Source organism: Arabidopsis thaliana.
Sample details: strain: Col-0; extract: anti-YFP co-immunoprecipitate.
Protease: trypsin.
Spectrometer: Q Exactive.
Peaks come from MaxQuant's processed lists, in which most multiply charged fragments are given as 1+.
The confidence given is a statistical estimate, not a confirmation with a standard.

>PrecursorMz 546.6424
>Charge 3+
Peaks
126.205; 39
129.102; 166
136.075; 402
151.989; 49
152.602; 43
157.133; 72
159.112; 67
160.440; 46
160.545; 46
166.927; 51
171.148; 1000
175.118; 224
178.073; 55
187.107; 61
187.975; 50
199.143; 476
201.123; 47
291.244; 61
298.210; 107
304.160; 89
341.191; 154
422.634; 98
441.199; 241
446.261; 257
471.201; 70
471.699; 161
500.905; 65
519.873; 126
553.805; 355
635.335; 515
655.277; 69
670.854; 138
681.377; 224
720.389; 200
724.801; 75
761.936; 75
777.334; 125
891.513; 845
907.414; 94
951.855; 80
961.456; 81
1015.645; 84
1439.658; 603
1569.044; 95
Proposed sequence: VVVAYGGTPIHQQLR - 0.99
Formula: C74H120N22O20
Precursor mass error: +0.3 ppm
Explained intensity: 61%
Bond coverage: 7 of 14
Neutral mass: 1636.905 Da
Residues the ladder does not order: G6-T8, P9-I10, H11-L14
Peak labels: 136.075: immonium Y, 171.148: a2, 175.118: y1, 199.143: b2, 298.210: b3, 341.191: y5²⁺, 446.261: y7²⁺, 553.805: y10²⁺, 635.335: y11²⁺, 670.854: y12²⁺, 681.377: y5, 720.389: y13²⁺, 891.513: y7